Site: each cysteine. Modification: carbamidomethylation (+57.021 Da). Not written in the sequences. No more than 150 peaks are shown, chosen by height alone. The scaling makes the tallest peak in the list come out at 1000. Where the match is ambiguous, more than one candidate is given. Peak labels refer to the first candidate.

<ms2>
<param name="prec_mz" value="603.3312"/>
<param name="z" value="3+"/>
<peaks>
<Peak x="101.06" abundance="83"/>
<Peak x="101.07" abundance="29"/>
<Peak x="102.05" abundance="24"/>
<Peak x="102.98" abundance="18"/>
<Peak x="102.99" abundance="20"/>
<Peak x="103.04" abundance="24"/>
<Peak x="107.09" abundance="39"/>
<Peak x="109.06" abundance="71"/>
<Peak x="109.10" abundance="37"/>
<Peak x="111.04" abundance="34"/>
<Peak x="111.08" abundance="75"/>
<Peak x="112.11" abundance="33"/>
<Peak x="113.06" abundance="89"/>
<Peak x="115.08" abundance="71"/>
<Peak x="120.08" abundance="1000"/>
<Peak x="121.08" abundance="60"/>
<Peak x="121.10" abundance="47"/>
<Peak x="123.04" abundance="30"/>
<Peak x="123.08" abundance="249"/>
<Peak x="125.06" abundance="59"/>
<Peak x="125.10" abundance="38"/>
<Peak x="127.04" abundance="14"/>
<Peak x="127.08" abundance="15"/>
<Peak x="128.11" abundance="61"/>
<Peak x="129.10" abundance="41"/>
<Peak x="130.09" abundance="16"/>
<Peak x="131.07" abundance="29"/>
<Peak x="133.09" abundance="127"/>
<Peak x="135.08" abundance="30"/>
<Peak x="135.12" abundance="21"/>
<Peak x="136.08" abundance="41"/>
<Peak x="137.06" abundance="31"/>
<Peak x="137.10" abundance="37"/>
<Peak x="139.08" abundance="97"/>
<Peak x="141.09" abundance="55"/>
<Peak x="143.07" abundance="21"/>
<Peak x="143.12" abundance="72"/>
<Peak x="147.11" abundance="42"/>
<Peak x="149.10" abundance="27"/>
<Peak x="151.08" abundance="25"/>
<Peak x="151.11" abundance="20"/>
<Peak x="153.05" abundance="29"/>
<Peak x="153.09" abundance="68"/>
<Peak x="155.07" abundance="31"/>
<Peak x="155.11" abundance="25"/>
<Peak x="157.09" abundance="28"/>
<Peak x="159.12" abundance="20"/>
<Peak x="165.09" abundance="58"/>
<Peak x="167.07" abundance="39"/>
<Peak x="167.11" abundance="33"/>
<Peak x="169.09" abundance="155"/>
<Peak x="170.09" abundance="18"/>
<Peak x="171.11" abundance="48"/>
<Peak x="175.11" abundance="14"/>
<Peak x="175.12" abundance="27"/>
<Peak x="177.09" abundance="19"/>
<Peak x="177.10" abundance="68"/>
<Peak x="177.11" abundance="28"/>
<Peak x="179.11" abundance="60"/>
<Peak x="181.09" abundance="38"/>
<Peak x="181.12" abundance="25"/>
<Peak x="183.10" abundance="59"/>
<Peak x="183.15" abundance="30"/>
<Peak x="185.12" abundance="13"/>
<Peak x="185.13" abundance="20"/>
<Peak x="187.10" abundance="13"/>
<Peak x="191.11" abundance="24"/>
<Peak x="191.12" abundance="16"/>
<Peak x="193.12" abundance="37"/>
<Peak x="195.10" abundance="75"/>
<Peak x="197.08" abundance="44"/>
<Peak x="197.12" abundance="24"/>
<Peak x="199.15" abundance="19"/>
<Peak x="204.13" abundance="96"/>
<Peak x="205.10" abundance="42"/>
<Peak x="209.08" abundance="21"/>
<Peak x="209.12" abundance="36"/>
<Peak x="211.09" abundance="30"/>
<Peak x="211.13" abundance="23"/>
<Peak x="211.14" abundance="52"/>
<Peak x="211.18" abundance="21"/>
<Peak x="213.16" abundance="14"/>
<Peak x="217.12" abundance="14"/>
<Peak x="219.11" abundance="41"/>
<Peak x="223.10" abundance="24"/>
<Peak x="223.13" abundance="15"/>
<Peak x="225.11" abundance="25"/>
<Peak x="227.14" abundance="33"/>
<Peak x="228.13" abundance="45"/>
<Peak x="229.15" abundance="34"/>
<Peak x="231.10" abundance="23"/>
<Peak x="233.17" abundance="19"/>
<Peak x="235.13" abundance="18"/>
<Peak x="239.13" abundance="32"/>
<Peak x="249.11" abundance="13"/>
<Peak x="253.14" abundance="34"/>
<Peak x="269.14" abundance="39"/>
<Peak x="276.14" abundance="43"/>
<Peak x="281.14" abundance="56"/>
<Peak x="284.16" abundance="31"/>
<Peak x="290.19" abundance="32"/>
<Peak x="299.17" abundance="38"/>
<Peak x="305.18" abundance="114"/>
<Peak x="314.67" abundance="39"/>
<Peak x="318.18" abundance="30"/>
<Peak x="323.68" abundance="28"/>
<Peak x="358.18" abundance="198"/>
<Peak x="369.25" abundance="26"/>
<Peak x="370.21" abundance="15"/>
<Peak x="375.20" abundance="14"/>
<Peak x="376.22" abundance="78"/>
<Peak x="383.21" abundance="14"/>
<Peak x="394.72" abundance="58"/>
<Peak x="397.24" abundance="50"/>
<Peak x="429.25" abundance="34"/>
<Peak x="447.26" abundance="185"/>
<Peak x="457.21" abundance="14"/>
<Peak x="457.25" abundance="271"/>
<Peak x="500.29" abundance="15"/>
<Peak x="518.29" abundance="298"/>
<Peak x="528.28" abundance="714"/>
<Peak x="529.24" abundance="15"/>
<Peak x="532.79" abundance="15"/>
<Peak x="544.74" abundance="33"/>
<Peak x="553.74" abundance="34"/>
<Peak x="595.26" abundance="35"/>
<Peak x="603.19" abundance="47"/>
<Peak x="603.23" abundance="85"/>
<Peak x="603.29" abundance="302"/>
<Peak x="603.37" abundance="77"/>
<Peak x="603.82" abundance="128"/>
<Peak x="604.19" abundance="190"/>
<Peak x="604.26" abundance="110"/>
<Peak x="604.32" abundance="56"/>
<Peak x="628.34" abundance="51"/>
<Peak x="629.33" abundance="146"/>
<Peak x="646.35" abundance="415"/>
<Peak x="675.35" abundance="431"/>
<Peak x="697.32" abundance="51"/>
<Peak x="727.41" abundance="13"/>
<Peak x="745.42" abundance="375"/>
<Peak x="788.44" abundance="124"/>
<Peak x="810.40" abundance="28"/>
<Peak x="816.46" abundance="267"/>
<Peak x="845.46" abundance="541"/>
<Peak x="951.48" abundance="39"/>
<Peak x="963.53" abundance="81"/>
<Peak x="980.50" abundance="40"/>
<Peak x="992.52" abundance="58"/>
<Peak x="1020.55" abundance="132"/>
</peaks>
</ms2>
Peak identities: y1 +K 147.11 | y2 +G 204.13 | y3 +T 305.18 | y4 +A 376.22 | y5 +A 447.26 | y6 +A 518.29 | y7 +Q 646.35 | y7^2 323.68 | y8 +V 745.42 | y9 +A 816.46 | y10 +F 963.53 | y11 +G 1020.55 | b2 +[+26.0157]-LA 211.14 | b3 +M[+15.9949] 358.18 | b4 +V 457.25 | b5 +A 528.28 | b6 +F 675.35 | b7 +L 788.44 | b8 +G 845.46 | b9 +F 992.52 | y1-H2O 129.10 | y1-NH3 130.09 | y6-H2O 500.29 | y7-H2O 628.34 | y7-NH3 629.33 | y7-H2O^2 314.67 | y8-H2O 727.41 | a1 112.11 | a2 183.15 | a4 429.25 | internal-VA-CO 143.12 | internal-VA 171.11 | internal-GF-CO 177.10 | internal-AF-CO 191.12 | internal-GF 205.10 | internal-AF 219.11 | internal-VQ 228.13 | internal-GFA 276.14 | internal-AVQ 299.17 | internal-VAF 318.18 | internal-AVQA 370.21 | internal-GFAV 375.20 | immonium Q 101.07 | immonium F 120.08 | immonium F 13C 121.08
Proposed peptide: [+26.0157]-LAM[+15.9949]VAFLGFAVQAAATGK (strong)
Modifications: an acetaldehyde adduct on the N-terminus and oxidation on M3
Precursor mass error: +0.9 ppm
Intensity explained: 58%
Bond coverage: 16 of 17
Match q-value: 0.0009
Order not shown by the fragments: L1-A2

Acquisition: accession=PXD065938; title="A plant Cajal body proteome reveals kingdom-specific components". Species sampled: Nicotiana benthamiana. Conditions of this sample: material: leaf nuclear fractions and isolated Cajal bodies; extract: fluorescence-activated sorted nuclei and particles, crosslink reversed; method: label-free, Orbitrap Exploris 480, top20 HCD; pooled peak list. Digestion: trypsin. The software merged each recognised isotope cluster into one peak at charge 1.